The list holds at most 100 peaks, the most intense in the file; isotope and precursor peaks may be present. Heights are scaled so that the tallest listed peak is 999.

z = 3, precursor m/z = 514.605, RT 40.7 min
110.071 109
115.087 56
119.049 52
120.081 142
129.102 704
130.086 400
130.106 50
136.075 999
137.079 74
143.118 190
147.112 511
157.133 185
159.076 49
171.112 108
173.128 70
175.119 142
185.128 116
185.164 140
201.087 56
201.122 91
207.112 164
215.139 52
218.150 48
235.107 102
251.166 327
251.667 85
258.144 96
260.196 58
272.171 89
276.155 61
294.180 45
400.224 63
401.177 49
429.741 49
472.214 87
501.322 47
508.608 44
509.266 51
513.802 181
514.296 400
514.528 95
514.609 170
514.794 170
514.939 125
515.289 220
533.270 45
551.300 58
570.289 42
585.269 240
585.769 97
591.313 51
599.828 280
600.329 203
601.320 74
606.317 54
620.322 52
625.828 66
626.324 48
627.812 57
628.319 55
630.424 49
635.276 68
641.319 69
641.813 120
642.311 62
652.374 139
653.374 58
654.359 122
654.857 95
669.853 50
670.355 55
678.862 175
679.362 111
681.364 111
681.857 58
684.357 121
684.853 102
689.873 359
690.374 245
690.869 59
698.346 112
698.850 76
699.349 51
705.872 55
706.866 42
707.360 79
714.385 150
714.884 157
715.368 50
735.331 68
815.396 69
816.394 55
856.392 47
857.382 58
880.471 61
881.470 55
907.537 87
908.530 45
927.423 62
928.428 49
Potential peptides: {"YAERN(deam)GGYTRIIK": "moderate, 75%", "YAERN(deam)GGYTRILK": "very weak, 20%"}
These differ only by I and L, which have the same mass.
Precursor neutral mass: 1540.793 Da
Fragment ions (best match): imm(Y) = 136.075, y1-H2O = 129.102, y1 = 147.112, y1-NH3 = 130.086, y12 2+ = 689.873, y12 2+ 13C = 690.374, b10 2+ = 585.269, prec 3+ = 514.609, a2 = 207.112, prec 3+ 13C = 514.939, y11 2+ = 654.359, b11 2+ = 641.813, b12 2+ = 698.346, y12-NH3 2+ = 681.364, b2 = 235.107, b10 2+ 13C = 585.769, y11 2+ 13C = 654.857, internal-AERN(deam) = 472.214, y8 = 907.537, b12 2+ 13C = 698.850, imm(Y) 13C = 137.079, b5 = 635.276, b11 2+ 13C = 642.311, y2 = 260.196, b12 2+ 13C2 = 699.349, y1-H2O 13C = 130.106, y5 = 630.424, internal-ERN(deam) = 401.177, prec-H2O 3+ = 508.608

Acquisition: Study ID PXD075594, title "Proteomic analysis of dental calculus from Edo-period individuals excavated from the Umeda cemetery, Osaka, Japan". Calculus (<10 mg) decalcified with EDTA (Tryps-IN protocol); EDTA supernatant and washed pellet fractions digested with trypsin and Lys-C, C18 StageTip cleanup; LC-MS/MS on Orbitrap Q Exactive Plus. The sample: organism: Homo sapiens; material: dental calculus (archaeological). Proteolytic enzyme: trypsin. Instrument: Q Exactive Plus (fragmentation by HCD).